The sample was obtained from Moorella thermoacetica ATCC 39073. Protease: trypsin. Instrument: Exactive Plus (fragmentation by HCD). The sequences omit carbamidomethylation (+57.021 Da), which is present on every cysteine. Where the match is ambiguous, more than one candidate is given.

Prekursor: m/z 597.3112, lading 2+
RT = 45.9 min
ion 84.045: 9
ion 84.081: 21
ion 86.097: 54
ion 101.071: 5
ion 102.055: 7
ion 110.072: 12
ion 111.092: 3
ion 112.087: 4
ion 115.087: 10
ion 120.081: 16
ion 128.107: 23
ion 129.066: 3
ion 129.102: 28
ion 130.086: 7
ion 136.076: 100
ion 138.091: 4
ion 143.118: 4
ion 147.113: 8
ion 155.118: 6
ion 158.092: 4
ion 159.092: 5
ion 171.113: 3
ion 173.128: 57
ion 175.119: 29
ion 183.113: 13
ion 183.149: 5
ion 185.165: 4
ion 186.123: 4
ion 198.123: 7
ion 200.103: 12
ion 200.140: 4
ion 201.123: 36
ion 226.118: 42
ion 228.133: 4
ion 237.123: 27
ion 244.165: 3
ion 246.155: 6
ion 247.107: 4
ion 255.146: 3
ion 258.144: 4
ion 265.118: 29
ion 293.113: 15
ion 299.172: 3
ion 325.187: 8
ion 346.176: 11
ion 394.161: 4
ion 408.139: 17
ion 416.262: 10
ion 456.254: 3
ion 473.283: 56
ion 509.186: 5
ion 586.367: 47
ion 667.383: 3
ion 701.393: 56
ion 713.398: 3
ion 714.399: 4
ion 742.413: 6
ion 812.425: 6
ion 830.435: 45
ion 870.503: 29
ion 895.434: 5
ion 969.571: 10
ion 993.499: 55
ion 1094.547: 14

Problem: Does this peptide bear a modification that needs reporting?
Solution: No modification to report.

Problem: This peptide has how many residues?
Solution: Number of residues: 11.

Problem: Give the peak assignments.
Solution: y1 175.119, y2 246.155, y4 416.262, y5 473.283, y6 586.367, y7 701.393, y8 830.435, y9 993.499, y10 1094.547, b2 201.123, y1-NH3 158.092, y5-NH3 456.254, y8-H2O 812.425, b2-H2O 183.113, b3-H2O 346.176, a2 173.128, internal IG-CO 143.118, internal IG 171.113, internal IGG 228.133, internal TY-CO 237.123, internal TY-H2O 247.107, internal TY 265.118, internal YE 293.113, internal GGLA 299.172, internal TYE 394.161, internal YED 408.139, internal TYED 509.186, immonium E-H2O 84.045, immonium L/I 86.097, immonium E 102.055, immonium R-NH3 112.087, immonium Y 136.076

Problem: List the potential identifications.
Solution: VTYEDIGGLAR, probability 99%

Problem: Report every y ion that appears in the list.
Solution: y1, y2, y4, y5, y6, y7, y8, y9 and y10.